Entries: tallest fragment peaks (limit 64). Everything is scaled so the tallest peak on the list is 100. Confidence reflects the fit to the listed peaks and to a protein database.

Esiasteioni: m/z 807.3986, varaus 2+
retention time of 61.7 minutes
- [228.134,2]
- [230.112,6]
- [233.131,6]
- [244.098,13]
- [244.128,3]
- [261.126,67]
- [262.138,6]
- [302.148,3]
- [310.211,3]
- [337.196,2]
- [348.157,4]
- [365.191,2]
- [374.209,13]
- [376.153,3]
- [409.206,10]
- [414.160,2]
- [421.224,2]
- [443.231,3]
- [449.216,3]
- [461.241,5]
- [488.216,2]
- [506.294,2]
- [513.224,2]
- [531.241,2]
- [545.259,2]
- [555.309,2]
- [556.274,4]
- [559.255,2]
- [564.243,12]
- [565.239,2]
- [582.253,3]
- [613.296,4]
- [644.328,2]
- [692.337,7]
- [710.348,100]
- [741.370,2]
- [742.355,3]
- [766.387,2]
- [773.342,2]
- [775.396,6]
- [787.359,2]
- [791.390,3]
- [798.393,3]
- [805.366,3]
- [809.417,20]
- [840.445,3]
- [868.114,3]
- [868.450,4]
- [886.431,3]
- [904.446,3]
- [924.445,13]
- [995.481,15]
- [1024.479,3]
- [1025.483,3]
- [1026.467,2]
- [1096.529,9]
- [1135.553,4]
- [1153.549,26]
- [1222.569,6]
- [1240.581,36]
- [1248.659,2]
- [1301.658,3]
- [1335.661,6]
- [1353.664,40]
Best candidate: LM[+15.9949]LSGTADVPGFFDK (prob. 99%)
Elemental formula: C73H112N16O23S
Calculated monoisotopic mass: 1612.7807 Da
Precursor mass error: +1.2 ppm
Share of listed intensity explained: 85%
Cleavages seen: 12 of 14
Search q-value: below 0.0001
Taxon: Phaeodactylum tricornutum
Observed mass: 1612.783 Da
Order not fixed by the main ion series: L1-M2, D14-K15
Annotation:
230.11,GTA internal
233.13,a2
244.13,y2-H2O
261.13,b2
262.14,y2
302.15,PGF internal
310.21,b3-CH4SO
348.16,M[+15.9949]LS internal
374.21,b3
409.21,y3
443.23,b4-H2O
449.22,PGFF internal
461.24,b4
555.31,b6-CH4SO
556.27,y4
564.24,PGFFD internal
613.30,y5
692.34,y6-H2O
710.35,y6
741.37,b8-CH4SO
775.40,precursor-CH4SO++
787.36,b8-H2O
798.39,precursor-H2O++
805.37,b8
809.42,y7
840.45,b9-CH4SO
886.43,b9-H2O
904.45,b9
924.45,y8
995.48,y9
1096.53,y10
1153.55,y11
1222.57,y12-H2O
1240.58,y12
1335.66,y13-H2O
1353.66,y13

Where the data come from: The sample derives from Phaeodactylum tricornutum. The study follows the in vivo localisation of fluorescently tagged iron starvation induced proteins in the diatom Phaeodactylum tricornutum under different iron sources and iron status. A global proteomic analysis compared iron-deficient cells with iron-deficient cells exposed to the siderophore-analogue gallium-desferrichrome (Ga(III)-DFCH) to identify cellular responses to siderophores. Recorded for this sample: material: cells. Digestion enzyme: trypsin. Instrument | Q Exactive Plus.